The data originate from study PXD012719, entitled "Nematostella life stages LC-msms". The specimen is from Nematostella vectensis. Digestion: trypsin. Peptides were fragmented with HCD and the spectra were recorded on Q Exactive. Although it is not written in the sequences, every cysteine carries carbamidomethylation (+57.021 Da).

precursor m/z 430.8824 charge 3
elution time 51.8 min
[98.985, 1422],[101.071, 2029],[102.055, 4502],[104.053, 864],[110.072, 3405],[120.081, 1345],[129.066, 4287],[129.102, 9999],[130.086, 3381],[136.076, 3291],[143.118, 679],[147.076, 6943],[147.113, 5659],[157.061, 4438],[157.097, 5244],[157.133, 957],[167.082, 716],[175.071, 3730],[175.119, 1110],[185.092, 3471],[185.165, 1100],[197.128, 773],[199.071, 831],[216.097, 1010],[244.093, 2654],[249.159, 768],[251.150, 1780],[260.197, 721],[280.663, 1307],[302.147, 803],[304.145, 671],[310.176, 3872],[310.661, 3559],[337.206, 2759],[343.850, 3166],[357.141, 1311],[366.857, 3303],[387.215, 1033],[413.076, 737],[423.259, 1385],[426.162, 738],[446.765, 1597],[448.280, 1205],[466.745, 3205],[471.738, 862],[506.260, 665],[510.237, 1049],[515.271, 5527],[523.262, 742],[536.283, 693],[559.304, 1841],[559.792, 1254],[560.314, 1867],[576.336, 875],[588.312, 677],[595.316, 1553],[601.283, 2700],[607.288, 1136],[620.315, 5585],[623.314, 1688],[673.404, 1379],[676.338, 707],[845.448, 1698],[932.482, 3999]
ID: SSSPSGDLHIYK [firm, 99%]
PTMs: none
Molecular formula: C56H87N15O20
Calculated mass: 1289.6252 Da
Error: +0.1 ppm
Intensity explained: 60%
Backbone bonds with an ion: 9 of 11
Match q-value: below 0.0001
From protein: Caspase-3 (NEMVEDRAFT_v1g234845, A7S364)
Taxon: Nematostella vectensis
Fragment assignments:
[98.985, 1422] ?,[101.071, 2029] ?,[102.055, 4502] ?,[104.053, 864] ?,[110.072, 3405] H immonium,[120.081, 1345] ?,[129.066, 4287] ?,[129.102, 9999] y1-18,[130.086, 3381] y1-17,[136.076, 3291] Y immonium,[143.118, 679] ?,[147.076, 6943] a2,[147.113, 5659] y1,[157.061, 4438] b2-18,[157.097, 5244] int(SP-28),[157.133, 957] ?,[167.082, 716] int(SP-18),[175.071, 3730] b2,[175.119, 1110] ?,[185.092, 3471] int(SP),[185.165, 1100] ?,[197.128, 773] ?,[199.071, 831] ?,[216.097, 1010] ?,[244.093, 2654] b3-18,[249.159, 768] ?,[251.150, 1780] int(LH),[260.197, 721] ?,[280.663, 1307] y4^2,[302.147, 803] ?,[304.145, 671] ?,[310.176, 3872] y2,[310.661, 3559] ?,[337.206, 2759] y5^2,[343.850, 3166] y9^3,[357.141, 1311] int(PSGD),[366.857, 3303] ?,[387.215, 1033] ?,[413.076, 737] ?,[423.259, 1385] y3,[426.162, 738] ?,[446.765, 1597] ?,[448.280, 1205] ?,[466.745, 3205] y8^2,[471.738, 862] ?,[506.260, 665] ?,[510.237, 1049] ?,[515.271, 5527] y9^2,[523.262, 742] ?,[536.283, 693] ?,[559.304, 1841] ?,[559.792, 1254] ?,[560.314, 1867] y4,[576.336, 875] ?,[588.312, 677] ?,[595.316, 1553] ?,[601.283, 2700] ?,[607.288, 1136] ?,[620.315, 5585] ?,[623.314, 1688] ?,[673.404, 1379] y5,[676.338, 707] ?,[845.448, 1698] y7,[932.482, 3999] y8